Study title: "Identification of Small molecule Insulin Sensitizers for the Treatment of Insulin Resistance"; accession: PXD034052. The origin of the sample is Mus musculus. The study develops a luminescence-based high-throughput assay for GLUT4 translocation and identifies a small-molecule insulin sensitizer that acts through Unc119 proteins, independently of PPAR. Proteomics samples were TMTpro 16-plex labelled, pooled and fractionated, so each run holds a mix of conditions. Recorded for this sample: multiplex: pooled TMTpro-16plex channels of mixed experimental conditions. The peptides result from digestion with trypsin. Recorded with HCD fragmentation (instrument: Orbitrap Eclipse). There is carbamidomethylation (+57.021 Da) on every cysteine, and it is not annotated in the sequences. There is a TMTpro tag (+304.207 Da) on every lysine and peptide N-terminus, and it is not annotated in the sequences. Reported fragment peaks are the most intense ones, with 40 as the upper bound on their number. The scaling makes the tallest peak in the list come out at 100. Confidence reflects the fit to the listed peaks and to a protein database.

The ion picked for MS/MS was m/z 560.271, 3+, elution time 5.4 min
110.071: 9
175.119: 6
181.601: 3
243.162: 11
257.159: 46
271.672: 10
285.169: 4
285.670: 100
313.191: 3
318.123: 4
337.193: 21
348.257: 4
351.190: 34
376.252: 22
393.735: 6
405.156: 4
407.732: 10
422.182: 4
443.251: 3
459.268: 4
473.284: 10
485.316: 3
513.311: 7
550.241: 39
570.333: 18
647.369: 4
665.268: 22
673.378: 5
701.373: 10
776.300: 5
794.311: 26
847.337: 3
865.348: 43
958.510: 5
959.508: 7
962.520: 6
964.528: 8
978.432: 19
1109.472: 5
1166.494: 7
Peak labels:
| m/z | ion |
|---|---|
| 175.119 | y1 |
| 422.182 | y3 |
| 550.241 | y5 |
| 665.268 | y6 |
| 794.311 | y7 |
| 865.348 | y8 |
| 978.432 | y9 |
| 1109.472 | y10 |
| 1166.494 | y11 |
| 376.252 | b1 |
| 513.311 | b2 |
| 257.159 | b2++ |
| 570.333 | b3 |
| 285.670 | b3++ |
| 701.373 | b4 |
| 351.190 | b4++ |
| 407.732 | b5++ |
| 443.251 | b6++ |
| 318.123 | y2-NH3 |
| 405.156 | y3-NH3 |
| 776.300 | y7-H2O |
| 847.337 | y8-H2O |
| 348.257 | a1 |
| 485.316 | a2 |
| 673.378 | a4 |
| 110.071 | immonium H |
Assignment: AHGMLAEDGASCR
Posterior probability: 99%
PTMs: only the fixed ones; Molecular formula: C61[13C]7H112N20[15N]2O23S2; Intensity explained: 82%; Cleavages seen: 10 of 12; Cleavage: one end was not made by the enzyme; Residues whose order the peaks leave open: G9-A10, S11-C12